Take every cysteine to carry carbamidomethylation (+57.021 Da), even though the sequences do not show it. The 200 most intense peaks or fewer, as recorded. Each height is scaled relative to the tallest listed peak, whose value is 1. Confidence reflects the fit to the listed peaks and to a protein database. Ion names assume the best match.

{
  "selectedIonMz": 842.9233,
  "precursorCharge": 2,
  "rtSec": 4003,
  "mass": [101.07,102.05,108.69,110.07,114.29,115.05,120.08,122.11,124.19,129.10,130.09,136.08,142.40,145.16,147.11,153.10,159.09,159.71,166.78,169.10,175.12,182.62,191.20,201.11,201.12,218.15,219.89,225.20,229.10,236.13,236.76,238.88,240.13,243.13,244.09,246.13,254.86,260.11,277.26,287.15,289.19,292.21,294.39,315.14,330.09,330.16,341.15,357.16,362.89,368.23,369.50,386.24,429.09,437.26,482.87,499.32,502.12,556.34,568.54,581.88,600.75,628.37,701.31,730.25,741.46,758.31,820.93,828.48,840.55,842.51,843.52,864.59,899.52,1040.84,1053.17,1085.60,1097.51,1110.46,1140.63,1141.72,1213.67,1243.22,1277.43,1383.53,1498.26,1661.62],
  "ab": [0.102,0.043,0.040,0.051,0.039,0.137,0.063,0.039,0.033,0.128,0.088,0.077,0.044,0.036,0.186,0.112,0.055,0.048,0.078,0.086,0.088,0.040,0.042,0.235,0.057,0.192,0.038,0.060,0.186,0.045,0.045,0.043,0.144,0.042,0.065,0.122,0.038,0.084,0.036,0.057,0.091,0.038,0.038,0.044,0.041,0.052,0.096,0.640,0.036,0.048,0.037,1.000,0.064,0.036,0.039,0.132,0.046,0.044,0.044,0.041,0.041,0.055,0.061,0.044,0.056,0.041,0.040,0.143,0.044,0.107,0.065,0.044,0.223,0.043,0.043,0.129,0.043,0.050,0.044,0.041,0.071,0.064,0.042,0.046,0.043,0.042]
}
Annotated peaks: 386.24 [y4], 357.16 [int. PMQ], 899.52 [y9], 218.15 [y2], 147.11 [y1], 240.13 [int. PAA], 828.48 [y8], 115.05 [b1], 499.32 [y5], 1085.60 [y10], 129.10 [y1-H2O], 101.07 [imm Q], 341.15 [b3], 289.19 [y3], 130.09 [y1-NH3], 1213.67 [y11], 244.09 [b2], 701.31 [int. PMQWAS], 201.12 [y2-NH3], 741.46 [y7], 159.09 [imm W], 628.37 [y6], 330.16 [int. SLE], 368.23 [y4-H2O], 102.05 [imm E]
Plausible peptides:
1) [Carbamyl]-AEPMQWASLELPAAK: secure, 99%
Mods: carbamylation on the N-terminus | Molecular formula: C75H117N19O23S | Mass error: +1.8 ppm | Intensity explained: 54% | Cleavages seen: 14 of 14 | Organism: Homo sapiens

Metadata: The material is from Homo sapiens. The sample: clinical group: histologically normal; time: adult; material: CD4+ T cells; extract: basic reversed-phase peptide fractionation; method: basic reversed-phase fractionation, LTQ Orbitrap Velos; fraction: 20. The proteins were cleaved with trypsin. Spectra were acquired by HCD fragmentation.